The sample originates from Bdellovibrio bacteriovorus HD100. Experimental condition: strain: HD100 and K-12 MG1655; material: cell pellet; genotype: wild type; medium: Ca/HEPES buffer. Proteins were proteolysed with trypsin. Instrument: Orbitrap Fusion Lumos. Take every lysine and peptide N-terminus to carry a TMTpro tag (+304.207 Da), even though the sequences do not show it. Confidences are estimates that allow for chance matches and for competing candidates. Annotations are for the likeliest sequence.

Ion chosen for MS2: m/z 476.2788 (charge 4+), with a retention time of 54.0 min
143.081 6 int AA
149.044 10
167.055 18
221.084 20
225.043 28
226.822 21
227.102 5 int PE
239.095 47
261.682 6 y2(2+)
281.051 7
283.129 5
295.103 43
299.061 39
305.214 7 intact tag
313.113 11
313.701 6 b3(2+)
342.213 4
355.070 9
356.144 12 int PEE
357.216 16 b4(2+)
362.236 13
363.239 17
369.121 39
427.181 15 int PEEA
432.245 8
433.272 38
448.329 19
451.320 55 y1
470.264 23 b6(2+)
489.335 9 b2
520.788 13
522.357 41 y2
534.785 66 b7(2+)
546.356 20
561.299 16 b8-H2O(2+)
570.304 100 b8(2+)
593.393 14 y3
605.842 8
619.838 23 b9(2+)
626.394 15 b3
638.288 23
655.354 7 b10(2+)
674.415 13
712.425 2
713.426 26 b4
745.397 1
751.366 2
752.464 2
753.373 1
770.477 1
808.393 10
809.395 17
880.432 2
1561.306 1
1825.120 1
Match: LAHSPEEAVAAAK
Estimated probability: 99%
Precursor error: -0.3 ppm
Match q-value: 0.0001
Protein: Succinate--CoA ligase [ADP-forming] subunit beta (sucC, Q6MGW1)
Residues: 24-36
Organism: Bdellovibrio bacteriovorus
Order not shown by the fragments: L1-A2, P5-E6